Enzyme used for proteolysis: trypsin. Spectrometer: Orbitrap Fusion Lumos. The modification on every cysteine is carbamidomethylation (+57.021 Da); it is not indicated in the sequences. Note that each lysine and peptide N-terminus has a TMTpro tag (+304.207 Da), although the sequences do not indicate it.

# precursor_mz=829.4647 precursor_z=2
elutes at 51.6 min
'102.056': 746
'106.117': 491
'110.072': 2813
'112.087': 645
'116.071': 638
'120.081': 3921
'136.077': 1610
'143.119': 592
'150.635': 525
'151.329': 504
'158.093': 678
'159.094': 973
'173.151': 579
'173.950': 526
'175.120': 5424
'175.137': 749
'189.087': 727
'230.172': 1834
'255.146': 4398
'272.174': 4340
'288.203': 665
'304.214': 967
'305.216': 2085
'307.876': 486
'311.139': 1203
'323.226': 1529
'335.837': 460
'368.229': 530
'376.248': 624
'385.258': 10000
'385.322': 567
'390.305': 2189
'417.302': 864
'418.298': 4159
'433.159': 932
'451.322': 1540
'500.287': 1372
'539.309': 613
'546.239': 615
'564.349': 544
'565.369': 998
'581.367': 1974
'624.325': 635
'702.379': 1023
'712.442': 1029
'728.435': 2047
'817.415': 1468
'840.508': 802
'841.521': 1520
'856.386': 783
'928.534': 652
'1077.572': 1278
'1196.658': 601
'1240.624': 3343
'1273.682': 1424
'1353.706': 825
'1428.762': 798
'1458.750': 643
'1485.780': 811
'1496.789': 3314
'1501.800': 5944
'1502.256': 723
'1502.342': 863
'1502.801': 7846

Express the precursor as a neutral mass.
It comes to 1656.915 Da, via (m/z − 1.00728) × 2.

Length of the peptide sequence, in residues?
The peptide is 11 residues long.

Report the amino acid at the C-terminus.
Arginine, i.e. R.

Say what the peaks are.
y3 at 385.258 | y1 at 175.120 | y2-NH3 at 255.146 | y2 at 272.174 | b1 at 418.298 | F immonium at 120.081 | y10 at 1240.624 | a1 at 390.305 | cleaved tag at 305.216 | b3 at 728.435 | b2 at 581.367 | Y immonium at 136.077 | b4 at 841.521 | y7 at 817.415 | b8 at 1273.682 | y4 at 500.287 | y9 at 1077.572 | int YF at 311.139 | int STED at 433.159 | E immonium at 102.056 | int ST at 189.087 | y1-NH3 at 158.093 | R-NH3 immonium at 112.087 | y3-NH3 at 368.229

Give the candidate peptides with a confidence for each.
IYFLSTEDLPR
Conf.: very strong, 99%
Competing matches: -